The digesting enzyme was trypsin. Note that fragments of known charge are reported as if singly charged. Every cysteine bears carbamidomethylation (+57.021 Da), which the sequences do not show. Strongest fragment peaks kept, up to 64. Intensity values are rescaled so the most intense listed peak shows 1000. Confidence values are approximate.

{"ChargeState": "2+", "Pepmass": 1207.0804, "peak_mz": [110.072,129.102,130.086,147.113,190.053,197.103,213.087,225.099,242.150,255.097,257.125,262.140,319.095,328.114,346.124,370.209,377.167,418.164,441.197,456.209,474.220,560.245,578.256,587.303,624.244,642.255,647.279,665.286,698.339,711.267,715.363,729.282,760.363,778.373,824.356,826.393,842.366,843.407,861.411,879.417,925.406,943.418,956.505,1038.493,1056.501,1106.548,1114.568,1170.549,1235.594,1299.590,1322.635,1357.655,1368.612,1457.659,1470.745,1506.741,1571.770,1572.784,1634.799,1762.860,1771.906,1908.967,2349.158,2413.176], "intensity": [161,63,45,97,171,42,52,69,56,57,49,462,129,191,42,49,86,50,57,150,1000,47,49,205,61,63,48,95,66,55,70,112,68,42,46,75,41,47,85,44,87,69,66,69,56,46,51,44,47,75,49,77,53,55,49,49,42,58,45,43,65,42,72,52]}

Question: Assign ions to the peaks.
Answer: y1 +K 147.113, y2 +D 262.140, y3 +D 377.167, y4 +P 474.220, y5 +L 587.303, y6 +Q 715.363, y8 +LQ 956.505, y10 +SA 1114.568, y12 +NE 1357.655, y13 +L 1470.745, y16 +SLT 1771.906, y17 +H 1908.967, b1 +[Acetyl]-M[Oxidation] 190.053, b2 +E 319.095, b3 +V 418.164, b5 +SH 642.255, b6 +S 729.282, b7 +L 842.366, b8 +T 943.418, b9 +L 1056.501, b10 +N 1170.549, b11 +E 1299.590, b13 +SA 1457.659, y1-18 129.102, y1-17 130.086, y4-18 456.209, y6-17 698.339, y7-17 826.393, b2-64 255.097, b4-64 441.197, b5-64 578.256, b5-18 624.244, b6-64 665.286, b7-64 778.373, b7-18 824.356, b8-64 879.417, b8-18 925.406, b9-18 1038.493, b10-64 1106.548, b11-64 1235.594, b12-18 1368.612, b14-64 1506.741, b15-64 1634.799, b16-64 1762.860, int(SH-28) 197.103, int(PD) 213.087, int(SH) 225.099, int(LQ) 242.150, int(QQ) 257.125, int(PDD) 328.114, int(LQQ) 370.209, Imm-H 110.072

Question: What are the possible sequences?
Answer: [Acetyl]-M[Oxidation]EVSHSLTLNESALQQLPDDK (0.99)

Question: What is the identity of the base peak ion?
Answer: The ion at m/z 474.220 is y4, corresponding to the last 4 residues (PDDK), charge 1+.